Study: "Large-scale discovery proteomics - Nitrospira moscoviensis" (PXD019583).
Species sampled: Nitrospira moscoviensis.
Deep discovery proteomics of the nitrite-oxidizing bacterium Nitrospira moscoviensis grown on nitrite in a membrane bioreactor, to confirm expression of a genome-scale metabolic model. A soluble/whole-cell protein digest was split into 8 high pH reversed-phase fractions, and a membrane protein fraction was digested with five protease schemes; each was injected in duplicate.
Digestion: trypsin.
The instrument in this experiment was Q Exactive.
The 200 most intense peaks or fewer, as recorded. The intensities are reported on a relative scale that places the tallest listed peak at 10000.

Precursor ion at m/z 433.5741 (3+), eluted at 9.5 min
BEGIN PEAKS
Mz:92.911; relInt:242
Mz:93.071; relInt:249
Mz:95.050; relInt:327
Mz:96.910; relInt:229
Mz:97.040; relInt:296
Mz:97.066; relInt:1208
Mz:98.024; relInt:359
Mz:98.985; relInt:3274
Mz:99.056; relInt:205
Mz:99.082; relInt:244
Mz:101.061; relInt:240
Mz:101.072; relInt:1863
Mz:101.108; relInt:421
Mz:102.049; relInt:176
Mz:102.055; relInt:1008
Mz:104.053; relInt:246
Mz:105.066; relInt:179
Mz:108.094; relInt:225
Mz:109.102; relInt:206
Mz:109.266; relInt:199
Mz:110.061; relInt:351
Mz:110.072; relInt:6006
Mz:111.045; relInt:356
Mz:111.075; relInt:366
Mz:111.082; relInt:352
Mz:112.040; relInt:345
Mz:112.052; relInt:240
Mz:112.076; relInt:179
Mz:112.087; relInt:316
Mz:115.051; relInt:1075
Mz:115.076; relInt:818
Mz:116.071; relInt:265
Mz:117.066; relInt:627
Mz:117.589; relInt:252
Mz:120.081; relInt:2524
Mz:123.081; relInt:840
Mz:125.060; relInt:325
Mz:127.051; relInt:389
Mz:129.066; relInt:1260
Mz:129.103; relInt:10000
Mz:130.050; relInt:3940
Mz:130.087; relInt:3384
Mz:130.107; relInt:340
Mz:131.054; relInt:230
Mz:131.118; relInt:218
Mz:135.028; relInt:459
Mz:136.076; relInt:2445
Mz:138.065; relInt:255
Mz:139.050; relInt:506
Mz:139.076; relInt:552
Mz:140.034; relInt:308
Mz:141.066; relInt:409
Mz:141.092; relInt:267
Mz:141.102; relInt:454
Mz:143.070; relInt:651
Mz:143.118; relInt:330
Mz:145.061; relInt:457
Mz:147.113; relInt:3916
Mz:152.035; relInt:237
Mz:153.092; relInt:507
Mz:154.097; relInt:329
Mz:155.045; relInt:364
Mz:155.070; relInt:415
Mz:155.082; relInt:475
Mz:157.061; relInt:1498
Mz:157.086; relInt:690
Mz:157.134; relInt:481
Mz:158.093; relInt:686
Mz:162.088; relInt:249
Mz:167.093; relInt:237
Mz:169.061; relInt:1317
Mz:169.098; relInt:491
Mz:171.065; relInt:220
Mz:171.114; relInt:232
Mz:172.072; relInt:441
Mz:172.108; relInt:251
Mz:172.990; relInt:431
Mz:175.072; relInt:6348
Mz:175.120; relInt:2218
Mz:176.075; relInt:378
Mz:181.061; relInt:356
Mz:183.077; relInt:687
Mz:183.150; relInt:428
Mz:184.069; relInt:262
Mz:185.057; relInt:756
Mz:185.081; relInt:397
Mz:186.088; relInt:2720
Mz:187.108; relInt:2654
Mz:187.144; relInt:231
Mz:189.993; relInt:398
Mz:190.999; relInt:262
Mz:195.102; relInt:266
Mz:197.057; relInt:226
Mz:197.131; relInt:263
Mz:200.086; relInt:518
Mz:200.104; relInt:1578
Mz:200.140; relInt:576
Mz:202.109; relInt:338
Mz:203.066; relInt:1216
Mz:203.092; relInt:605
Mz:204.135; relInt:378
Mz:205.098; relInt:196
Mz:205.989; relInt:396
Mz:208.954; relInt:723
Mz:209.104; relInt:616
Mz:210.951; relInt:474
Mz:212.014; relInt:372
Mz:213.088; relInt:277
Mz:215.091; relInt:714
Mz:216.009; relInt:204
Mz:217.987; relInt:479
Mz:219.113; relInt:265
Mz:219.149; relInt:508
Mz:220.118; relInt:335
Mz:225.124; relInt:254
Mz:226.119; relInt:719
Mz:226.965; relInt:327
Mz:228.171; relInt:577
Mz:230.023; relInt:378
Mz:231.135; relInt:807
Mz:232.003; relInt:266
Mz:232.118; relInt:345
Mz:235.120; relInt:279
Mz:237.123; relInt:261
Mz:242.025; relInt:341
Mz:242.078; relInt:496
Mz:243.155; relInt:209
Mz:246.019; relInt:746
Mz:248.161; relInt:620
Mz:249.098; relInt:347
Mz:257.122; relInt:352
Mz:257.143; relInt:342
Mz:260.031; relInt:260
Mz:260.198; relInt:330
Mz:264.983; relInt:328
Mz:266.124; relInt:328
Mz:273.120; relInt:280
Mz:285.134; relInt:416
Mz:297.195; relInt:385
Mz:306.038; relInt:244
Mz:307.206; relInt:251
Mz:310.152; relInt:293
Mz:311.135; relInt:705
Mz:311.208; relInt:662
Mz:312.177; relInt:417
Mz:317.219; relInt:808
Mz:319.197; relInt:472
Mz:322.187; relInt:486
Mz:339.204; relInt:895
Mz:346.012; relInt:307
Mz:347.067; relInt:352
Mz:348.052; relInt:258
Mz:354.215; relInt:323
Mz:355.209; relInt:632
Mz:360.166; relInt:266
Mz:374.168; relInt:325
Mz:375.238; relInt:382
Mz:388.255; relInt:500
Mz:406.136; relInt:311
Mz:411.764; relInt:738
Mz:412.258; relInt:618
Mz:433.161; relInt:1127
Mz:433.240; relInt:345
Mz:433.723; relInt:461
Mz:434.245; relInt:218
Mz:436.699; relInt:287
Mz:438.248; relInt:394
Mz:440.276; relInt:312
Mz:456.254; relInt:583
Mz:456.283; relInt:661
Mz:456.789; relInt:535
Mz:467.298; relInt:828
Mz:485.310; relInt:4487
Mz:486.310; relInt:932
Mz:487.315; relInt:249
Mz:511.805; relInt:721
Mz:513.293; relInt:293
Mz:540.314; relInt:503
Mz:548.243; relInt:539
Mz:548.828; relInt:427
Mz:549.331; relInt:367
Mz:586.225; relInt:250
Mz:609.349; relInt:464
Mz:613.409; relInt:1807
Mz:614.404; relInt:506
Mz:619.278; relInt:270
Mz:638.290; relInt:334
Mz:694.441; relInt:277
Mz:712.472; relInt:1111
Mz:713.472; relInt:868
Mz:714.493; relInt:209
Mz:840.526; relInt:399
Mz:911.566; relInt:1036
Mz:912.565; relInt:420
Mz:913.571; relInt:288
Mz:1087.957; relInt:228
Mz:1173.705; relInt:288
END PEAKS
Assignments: 129.103 (y1-H2O) | 175.072 (a2) | 485.310 (y5) | 147.113 (y1) | 130.087 (y1-NH3) | 101.072 (Imm-Q) | 613.409 (y6) | 203.066 (b2) | 712.472 (y7) | 911.566 (y9) | 486.310 (y5 13C) | 339.204 (int(PAGL)) | 713.472 (y7 13C) | 317.219 (y3) | 185.057 (b2-H2O) | 511.805 (y10-NH3 2+) | 226.119 (int(PAG)) | 456.283 (y9 2+) | 412.258 (y8-NH3 2+) | 456.789 (y9 2+ 13C) | 540.314 (y11-NH3 2+) | 388.255 (y4) | 242.078 (b3-H2O) | 548.828 (y11 2+) | 101.108 (Imm-K) | 912.565 (y9 13C) | 840.526 (y8) | 297.195 (int(KPA)) | 176.075 (a2 13C) | 549.331 (y11 2+ 13C) | 257.122 (int(GQA)) | 130.107 (y1-H2O 13C) | 260.198 (y2) | 354.215 (int(KPAG)) | 913.571 (y9 13C2) | 273.120 (int(SGQ)) | 307.206 (y6 2+) | 487.315 (y5 13C2) | 243.155 (y5 2+)
What it could be: {"DSGQAQVKPAGLK": "99%"}
Modifications: none
Chemical formula: C55H95N17O19
Theoretical neutral mass: 1297.6990 Da
Precursor error: +1.1 ppm
Intensity explained: 35%
Source protein: OmpA-like domain-containing protein (NITMOv2_2507, A0A0K2GD97)
Protein positions: 393-405
Species: Nitrospira moscoviensis
Termini: one end was not made by the enzyme
Stretches of unproven order: D1-S2, G3-Q4